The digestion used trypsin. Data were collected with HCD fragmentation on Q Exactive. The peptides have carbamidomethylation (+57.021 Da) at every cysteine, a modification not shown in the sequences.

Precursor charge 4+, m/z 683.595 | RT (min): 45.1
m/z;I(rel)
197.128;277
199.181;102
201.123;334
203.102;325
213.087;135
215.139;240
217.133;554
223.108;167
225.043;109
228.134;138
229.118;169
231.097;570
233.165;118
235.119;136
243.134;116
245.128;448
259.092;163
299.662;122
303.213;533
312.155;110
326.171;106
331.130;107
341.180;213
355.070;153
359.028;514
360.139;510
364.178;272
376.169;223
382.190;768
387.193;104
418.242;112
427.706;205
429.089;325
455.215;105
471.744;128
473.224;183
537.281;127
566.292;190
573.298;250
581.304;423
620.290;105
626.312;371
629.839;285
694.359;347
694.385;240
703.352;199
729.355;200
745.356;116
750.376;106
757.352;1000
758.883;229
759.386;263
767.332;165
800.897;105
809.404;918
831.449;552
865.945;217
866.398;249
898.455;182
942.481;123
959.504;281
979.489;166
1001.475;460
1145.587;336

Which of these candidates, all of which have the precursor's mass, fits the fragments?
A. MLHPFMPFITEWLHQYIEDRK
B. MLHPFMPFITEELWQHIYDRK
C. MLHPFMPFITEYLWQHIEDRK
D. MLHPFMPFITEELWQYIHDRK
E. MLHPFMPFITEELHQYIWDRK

It is B, MLHPFMPFITEELWQHIYDRK. b and y ion matches: 12 for A, 19 for B, 12 for C, 17 for D and 15 for E.

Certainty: very strong, 99%
Labelled peaks:
- 197.128: internal-IT-H2O
- 203.102: internal-TE-CO
- 213.087: internal-TE-H2O
- 215.139: internal-IT
- 231.097: internal-TE
- 235.119: internal-HP
- 243.134: internal-EL
- 245.128: b2
- 259.092: internal-EE
- 303.213: y2
- 360.139: internal-TEE
- 364.178: b3-H2O
- 376.169: internal-PFM
- 382.190: b3
- 418.242: y3
- 427.706: b7²⁺
- 471.744: y7-NH3²⁺
- 473.224: internal-PFMP
- 573.298: y8²⁺
- 581.304: y4
- 620.290: internal-PFMPF
- 626.312: b5
- 629.839: y9²⁺
- 694.359: y10²⁺
- 694.385: y5
- 729.355: a6
- 757.352: b6
- 758.883: y11²⁺
- 759.386: y11²⁺ iso1
- 800.897: y12-NH3²⁺
- 809.404: y12²⁺
- 831.449: y6
- 865.945: y13²⁺
- 942.481: y7-NH3
- 959.504: y7
- 979.489: y15-NH3²⁺
- 1001.475: b8
- 1145.587: y8